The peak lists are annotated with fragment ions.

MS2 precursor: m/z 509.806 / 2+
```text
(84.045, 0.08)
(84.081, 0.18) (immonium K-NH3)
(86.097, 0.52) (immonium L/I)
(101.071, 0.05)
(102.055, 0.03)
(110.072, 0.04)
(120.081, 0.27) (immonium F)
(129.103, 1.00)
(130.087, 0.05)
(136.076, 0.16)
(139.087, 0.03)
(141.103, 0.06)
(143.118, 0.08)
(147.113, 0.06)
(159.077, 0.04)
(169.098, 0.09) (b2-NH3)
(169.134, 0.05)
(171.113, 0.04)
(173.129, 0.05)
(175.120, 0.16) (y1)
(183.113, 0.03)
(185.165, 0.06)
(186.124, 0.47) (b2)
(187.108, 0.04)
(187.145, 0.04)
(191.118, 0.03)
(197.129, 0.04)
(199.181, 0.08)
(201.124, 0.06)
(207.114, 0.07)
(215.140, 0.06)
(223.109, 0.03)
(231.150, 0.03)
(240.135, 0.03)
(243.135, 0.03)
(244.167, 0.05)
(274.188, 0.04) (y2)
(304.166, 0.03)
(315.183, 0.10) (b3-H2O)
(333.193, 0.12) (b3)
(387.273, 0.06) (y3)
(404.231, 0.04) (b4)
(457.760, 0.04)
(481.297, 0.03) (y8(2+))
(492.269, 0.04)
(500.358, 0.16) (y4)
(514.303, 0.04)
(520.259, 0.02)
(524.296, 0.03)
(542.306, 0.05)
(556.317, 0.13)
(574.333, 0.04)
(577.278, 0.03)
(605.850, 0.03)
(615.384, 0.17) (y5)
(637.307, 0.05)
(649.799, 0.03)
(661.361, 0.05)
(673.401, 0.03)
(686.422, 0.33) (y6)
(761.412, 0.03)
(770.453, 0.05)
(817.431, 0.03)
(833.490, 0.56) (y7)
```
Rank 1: GKFADIIVR, secure
Modified residues: none
Monoisotopic mass: 1017.5971 Da
Matched intensity: 51%
Stretches of unproven order: none

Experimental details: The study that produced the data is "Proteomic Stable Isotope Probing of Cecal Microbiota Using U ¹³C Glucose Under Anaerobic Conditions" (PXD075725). Conditions of this sample: organism: mouse cecal microbiota; treatment: 100% U-13C glucose labelling; medium: deoxygenated M9 medium with 0.3 g/L sodium thioglycolate; setting: anaerobic incubation. The enzyme used for digestion was trypsin. The fragmentation method was HCD, and the measurements were made on Orbitrap Fusion Lumos.